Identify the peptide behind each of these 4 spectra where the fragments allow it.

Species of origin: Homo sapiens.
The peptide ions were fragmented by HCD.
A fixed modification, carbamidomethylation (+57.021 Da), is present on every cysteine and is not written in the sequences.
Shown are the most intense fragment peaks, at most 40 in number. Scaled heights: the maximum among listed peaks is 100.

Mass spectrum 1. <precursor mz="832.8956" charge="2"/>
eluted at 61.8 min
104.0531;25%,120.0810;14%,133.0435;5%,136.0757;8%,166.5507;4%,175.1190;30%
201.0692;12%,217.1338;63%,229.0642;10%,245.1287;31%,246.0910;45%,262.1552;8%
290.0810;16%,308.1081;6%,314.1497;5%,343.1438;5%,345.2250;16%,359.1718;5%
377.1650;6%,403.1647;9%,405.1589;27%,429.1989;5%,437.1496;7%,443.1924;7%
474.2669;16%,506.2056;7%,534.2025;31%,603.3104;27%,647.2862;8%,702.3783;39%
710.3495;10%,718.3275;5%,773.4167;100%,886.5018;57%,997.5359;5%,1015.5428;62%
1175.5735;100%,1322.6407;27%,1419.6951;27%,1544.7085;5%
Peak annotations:
175.1190: y1
345.2250: y3
474.2669: y4
603.3104: y5
702.3783: y6
773.4167: y7
886.5018: y8
1015.5428: y9
1175.5735: y10
1322.6407: y11
1419.6951: y12
710.3495: y12^2
246.0910: b2
343.1438: b3
997.5359: y9-H2O
229.0642: b2-NH3
217.1338: int. PF-CO
245.1287: int. PF
290.0810: int. CE
308.1081: int. FC
359.1718: int. NPF
403.1647: int. CEI
405.1589: int. PFC
429.1989: int. AVEE
437.1496: int. FCE
534.2025: int. PFCE
647.2862: int. PFCEI
718.3275: int. PFCEIA
104.0531: Imm-M
120.0810: Imm-F
133.0435: Imm-C(cam)
Proposed peptides:
  MNPFCEIAVEEAVR | confident, 99%
Molecular formula: C71H113N19O23S2; Share of listed intensity explained: 93%; Species: Homo sapiens

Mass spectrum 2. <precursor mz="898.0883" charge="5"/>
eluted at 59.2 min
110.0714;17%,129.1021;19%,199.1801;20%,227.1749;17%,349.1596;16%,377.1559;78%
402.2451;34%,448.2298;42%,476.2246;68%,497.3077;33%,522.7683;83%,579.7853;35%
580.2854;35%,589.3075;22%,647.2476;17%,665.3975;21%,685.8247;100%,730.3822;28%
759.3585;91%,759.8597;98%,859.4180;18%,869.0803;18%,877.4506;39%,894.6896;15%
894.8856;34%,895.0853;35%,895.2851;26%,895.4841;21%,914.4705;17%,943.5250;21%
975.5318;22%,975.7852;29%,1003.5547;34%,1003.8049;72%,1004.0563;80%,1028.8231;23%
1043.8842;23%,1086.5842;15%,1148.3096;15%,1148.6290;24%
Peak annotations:
647.2476: y6
522.7683: y9^2
580.2854: y10^2
377.1559: b3
476.2246: b4
589.3075: b5
1148.3096: b30^3
685.8247: y12-NH3^2
914.4705: b8-H2O
349.1596: a3
448.2298: a4
894.6896: p-NH3^5
110.0714: Imm-H
894.8856: p-NH3^5+i
895.0853: p-NH3^5+2i
895.2851: p-NH3^5+3i
Proposed peptides:
  [-17.0265]-QQHVIETLIGKKQQISLATQMVRMILKIDDIRKPGESEE | possible, 60%
  something else | possible, 40%

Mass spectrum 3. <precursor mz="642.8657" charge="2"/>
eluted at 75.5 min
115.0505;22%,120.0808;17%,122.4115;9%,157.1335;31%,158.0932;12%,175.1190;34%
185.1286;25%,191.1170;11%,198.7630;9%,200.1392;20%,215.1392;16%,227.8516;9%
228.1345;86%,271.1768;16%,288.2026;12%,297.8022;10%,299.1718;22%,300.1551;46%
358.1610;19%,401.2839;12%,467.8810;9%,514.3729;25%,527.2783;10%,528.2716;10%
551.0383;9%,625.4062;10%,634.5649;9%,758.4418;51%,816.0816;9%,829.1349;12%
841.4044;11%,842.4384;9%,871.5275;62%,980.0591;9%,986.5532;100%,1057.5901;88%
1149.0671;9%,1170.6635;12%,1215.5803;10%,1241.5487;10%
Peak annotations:
175.1190: y1
288.2026: y2
401.2839: y3
514.3729: y4
758.4418: y6
871.5275: y7
986.5532: y8
1057.5901: y9
1170.6635: y10
115.0505: b1
228.1345: b2
299.1718: b3
527.2783: b5
158.0932: y1-NH3
625.4062: y5-H2O
200.1392: a2
271.1768: a3
157.1335: int. LA-CO
185.1286: int. LA
300.1551: int. LAD
358.1610: int. LDE
Proposed peptides:
  [+43.0058]-ALADLDELLIR | confident, 99%
Molecular formula: C56H97N15O19; Share of listed intensity explained: 78%; Species: Homo sapiens

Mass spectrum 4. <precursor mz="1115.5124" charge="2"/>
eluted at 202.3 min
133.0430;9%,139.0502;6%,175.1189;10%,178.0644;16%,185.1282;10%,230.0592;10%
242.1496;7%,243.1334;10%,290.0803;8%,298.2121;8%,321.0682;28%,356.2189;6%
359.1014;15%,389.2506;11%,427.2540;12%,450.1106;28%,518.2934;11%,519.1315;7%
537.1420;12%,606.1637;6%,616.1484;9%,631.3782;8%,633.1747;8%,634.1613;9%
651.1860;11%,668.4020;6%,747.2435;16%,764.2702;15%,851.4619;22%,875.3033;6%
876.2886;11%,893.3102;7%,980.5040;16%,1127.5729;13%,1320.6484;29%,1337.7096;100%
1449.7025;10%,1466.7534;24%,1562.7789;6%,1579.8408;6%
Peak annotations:
175.1189: y1
389.2506: y3
518.2934: y4
631.3782: y5
851.4619: y7
980.5040: y8
1127.5729: y9
1337.7096: y11
1466.7534: y12
1579.8408: y13
321.0682: b2
450.1106: b3
537.1420: b4
651.1860: b5
764.2702: b6
893.3102: b7
519.1315: b4-H2O
633.1747: b5-H2O
634.1613: b5-NH3
747.2435: b6-NH3
875.3033: b7-H2O
876.2886: b7-NH3
133.0430: a1
243.1334: int. LE
290.0803: int. CQ[+0.9840]
Proposed peptides:
  CCQ[+0.9840]SNLEPLFEGYIETLR | confident, 99%
Molecular formula: C96H148N24O33S2; Share of listed intensity explained: 72%